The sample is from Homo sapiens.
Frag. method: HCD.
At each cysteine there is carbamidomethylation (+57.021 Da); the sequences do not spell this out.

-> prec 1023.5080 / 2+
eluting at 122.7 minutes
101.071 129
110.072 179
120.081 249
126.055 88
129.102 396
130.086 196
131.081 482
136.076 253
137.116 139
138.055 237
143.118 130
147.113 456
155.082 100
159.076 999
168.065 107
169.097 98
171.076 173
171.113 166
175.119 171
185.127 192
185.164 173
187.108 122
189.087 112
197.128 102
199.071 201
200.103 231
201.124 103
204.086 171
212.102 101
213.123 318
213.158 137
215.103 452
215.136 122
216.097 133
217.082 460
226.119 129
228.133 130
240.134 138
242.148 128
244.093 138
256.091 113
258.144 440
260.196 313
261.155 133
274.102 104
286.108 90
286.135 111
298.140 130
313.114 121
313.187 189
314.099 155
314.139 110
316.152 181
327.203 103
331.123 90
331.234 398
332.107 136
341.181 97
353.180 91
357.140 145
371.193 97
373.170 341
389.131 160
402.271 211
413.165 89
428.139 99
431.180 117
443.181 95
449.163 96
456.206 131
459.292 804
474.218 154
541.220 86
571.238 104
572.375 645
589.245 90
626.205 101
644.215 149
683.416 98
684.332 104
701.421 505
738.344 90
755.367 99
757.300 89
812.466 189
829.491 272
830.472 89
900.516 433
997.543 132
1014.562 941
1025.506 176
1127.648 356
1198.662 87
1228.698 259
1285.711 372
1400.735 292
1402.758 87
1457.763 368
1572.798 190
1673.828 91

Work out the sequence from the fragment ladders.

In neutral form, the 2+ precursor at m/z 1023.5080 has a mass of 2045.001 Da.

Beginning at water plus a proton (19.018), read the y ions from the C-terminus:
y1 147.113: +128.095 = K
y2 260.196: +113.083 = L/I
y3 331.234: +71.038 = A
y4 402.271: +71.037 = A
y5 459.292: +57.021 = G
y6 572.375: +113.083 = L/I
y7 701.421: +129.046 = E
y9 900.516: +199.095 = maybe A + Q; order not shown
y10 1014.562: +114.046 = N
y11 1127.648: +113.086 = L/I
y12 1228.698: +101.050 = T
y13 1285.711: +57.013 = G
y14 1400.735: +115.024 = perhaps D
y15 1457.763: +57.028 = G
y16 1572.798: +115.035 = D
y17 1673.828: +101.030 = T
Last y ion to whole peptide (MH+): 372.18 = an unassigned stretch

b ions in order from the N-terminus, measured from a proton (1.007):
b2 159.076: +158.069 = maybe A + S, or G + T; order not shown
b3 258.144: +99.068 = V
b4 373.170: +115.026 = D
b5 474.218: +101.048 = T
b6 589.245: +115.027 = D

These steps get as far as [158.069]VDTDG[115.024]GTLN[199.095]ELGAALK, leaving the gaps open. L = Leu or Ile.

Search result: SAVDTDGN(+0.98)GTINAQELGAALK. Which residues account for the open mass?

158.069 Da is SA, whose residues add up to 158.069.
115.024 Da is N(+0.98), whose residues add up to 115.027.
199.095 Da is AQ, whose residues add up to 199.096.
Total: 2044.991 Da calculated, 2045.001 Da from the precursor.

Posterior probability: 0.99
Ions assigned: y1 (147.11); y2 (260.20); y3 (331.23); y4 (402.27); y5 (459.29); y6 (572.38); y7 (701.42); y9 (900.52); y10 (1014.56); y11 (1127.65); y12 (1228.70); y13 (1285.71); y14 (1400.74); y15 (1457.76); y16 (1572.80); y17 (1673.83); b2 (159.08); b3 (258.14); b4 (373.17); b5 (474.22); b6 (589.25); y1-H2O (129.10); y1-NH3 (130.09); y7-H2O (683.42); b3-H2O (240.13); b5-H2O (456.21); b6-H2O (571.24); a2 (131.08); internal AV-CO (143.12); internal AV (171.11); internal AL (185.13); internal VD-CO (187.11); internal DT-CO (189.09); internal DT-H2O (199.07); internal AQ (200.10); internal VD (215.10); internal DT (217.08); internal IN (228.13); internal LGA (242.15); internal TDG-H2O (256.09); internal TDG (274.10); internal VDT-H2O (298.14); internal LGAA (313.19); internal DTD-H2O (314.10); internal VDT (316.15); internal GN(+0.98)GT (331.12); internal DTD (332.11); internal QEL-H2O (353.18); internal QEL (371.19); internal DTDG (389.13); internal VDTD (431.18); Q immonium (101.07)